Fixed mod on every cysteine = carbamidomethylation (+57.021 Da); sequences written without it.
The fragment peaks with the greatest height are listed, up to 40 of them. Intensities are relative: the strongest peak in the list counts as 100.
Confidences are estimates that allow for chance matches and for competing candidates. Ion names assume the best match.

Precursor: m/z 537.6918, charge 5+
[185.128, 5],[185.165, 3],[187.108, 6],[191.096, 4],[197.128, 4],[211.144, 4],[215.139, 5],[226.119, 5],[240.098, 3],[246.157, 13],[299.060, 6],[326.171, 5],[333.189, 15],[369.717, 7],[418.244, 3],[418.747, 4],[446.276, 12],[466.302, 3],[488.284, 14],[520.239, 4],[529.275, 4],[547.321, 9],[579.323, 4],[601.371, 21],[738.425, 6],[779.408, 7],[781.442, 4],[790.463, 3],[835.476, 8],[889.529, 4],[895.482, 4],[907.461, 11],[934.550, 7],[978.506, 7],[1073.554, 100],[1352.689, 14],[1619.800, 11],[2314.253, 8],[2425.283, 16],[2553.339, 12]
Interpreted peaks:
mz,ion
246.157,y2 +AR
488.284,y4 +LE
601.371,y5 +L
738.425,y6 +H
369.717,y6²⁺
835.476,y7 +P
418.244,y7²⁺
934.550,y8 +V
2314.253,y19
2425.283,y20-NH3
2553.339,y21-H2O
215.139,a2
895.482,p³⁺
326.171,internal PLD
Possible peptides:
  IEQHADYLWIRPLDVPHLLEAR, probability 0.90
Modifications: none | Error: -0.3 ppm | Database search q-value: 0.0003 | Source protein: Enhanced intracellular survival protein (eis2, A0ABY3Z106) | Location: 296-317 | Taxon: Streptomyces rimosus | Neutral mass: 2683.423 Da

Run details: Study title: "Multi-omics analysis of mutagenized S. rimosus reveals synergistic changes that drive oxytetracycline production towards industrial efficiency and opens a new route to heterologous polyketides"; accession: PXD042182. The biological material was derived from Streptomyces rimosus subsp. rimosus. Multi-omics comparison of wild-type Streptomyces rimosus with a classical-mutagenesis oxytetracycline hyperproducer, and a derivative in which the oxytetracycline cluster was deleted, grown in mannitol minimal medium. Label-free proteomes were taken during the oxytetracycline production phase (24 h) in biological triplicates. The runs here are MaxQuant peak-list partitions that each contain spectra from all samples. enzyme=trypsin. Instrument for these spectra: Q Exactive HF. Multiply charged fragments may be listed at their singly charged m/z, since the data were charge-deconvoluted.